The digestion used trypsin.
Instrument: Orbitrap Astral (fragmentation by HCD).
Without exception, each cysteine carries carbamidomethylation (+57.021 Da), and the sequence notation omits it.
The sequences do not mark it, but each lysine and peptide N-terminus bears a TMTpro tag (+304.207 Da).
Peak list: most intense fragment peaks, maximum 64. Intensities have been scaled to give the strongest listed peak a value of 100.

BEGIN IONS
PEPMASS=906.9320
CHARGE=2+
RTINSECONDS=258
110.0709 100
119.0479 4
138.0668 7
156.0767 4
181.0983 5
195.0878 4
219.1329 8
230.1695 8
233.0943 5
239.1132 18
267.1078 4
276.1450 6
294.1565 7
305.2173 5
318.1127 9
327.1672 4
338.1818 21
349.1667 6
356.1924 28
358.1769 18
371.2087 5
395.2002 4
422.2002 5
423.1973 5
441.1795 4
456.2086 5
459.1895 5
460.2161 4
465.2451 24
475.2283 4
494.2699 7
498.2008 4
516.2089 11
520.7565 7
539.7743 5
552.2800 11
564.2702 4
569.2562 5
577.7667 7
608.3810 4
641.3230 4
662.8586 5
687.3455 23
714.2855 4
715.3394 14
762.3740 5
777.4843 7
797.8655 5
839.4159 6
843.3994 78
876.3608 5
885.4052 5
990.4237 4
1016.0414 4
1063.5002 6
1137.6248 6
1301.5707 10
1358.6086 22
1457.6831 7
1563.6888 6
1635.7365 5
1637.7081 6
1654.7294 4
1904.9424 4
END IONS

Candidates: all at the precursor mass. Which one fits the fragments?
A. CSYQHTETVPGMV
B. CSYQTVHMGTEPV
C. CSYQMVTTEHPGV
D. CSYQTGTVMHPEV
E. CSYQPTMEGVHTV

CSYQPTMEGVHTV, option E.

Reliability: 99%
Ions assigned: 110.0709 (H immonium), 843.3994 (b4), 356.1924 (y3), 465.2451 (b1), 687.3455 (a3), 1358.6086 (b9), 338.1818 (y3-H2O), 239.1132 (int(HT)), 715.3394 (b3), 516.2089 (int(PTMEG)), 552.2800 (b2), 1301.5707 (b8), 318.1127 (int(MEG)), 219.1329 (y2), 1457.6831 (b10), 494.2699 (y5-H2O), 294.1565 (int(GVH)), 423.1973 (int(EGVH)), 233.0943 (int(TM)), 797.8655 (b11++), 459.1895 (int(PTME)), 327.1672 (int(QPT)), 395.2002 (int(GVHT)), 641.3230 (y6)